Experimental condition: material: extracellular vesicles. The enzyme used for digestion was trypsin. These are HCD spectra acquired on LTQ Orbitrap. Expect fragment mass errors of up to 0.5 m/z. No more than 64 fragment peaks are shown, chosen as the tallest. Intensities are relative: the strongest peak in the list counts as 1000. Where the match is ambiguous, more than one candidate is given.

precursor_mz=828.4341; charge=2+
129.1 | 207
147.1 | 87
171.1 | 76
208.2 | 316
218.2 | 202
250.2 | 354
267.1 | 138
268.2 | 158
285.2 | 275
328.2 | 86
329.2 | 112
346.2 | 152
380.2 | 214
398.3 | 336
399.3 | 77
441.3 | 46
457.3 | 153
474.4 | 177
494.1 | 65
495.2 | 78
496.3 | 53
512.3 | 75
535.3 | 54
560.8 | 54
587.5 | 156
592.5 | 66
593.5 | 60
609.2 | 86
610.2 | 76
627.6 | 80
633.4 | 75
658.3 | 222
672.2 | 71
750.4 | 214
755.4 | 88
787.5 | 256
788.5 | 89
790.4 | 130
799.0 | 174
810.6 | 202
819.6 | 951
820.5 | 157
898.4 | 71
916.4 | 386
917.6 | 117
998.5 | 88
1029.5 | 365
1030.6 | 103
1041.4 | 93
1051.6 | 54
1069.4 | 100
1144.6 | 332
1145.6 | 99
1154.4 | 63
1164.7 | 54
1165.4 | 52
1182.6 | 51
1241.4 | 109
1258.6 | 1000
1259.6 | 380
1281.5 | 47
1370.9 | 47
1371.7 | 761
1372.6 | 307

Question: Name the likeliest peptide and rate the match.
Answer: [Acetyl]-NKLNDLEEALQQAK
Reliability: fairly confident, 85%
Next best: something else (doubtful, 15%)

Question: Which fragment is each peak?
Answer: {"147.1": "y1", "218.2": "y2", "346.2": "y3", "474.4": "y4", "587.5": "y5", "658.3": "y6", "787.5": "y7", "916.4": "y8", "1029.5": "y9", "1144.6": "y10", "1258.6": "y11", "1371.7": "y12", "750.4": "y13++", "285.2": "b2", "398.3": "b3", "512.3": "b4", "998.5": "b8", "1069.4": "b9", "535.3": "b9++", "1182.6": "b10", "755.4": "b13++", "328.2": "y3-H2O", "329.2": "y3-NH3", "457.3": "y4-NH3", "898.4": "y8-H2O", "267.1": "b2-H2O", "268.2": "b2-NH3", "380.2": "b3-H2O", "495.2": "b4-NH3", "609.2": "b5-H2O", "1051.6": "b9-H2O", "1164.7": "b10-H2O", "129.1": "a1 or y1-H2O", "819.6": "parent-H2O++", "399.3": "b3 isotope", "788.5": "y7 isotope", "917.6": "y8 isotope", "1030.6": "y9 isotope", "1145.6": "y10 isotope", "1259.6": "y11 isotope", "1372.6": "y12 isotope"}

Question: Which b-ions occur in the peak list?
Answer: b2, b3, b4, b8, b9, b10 and b13.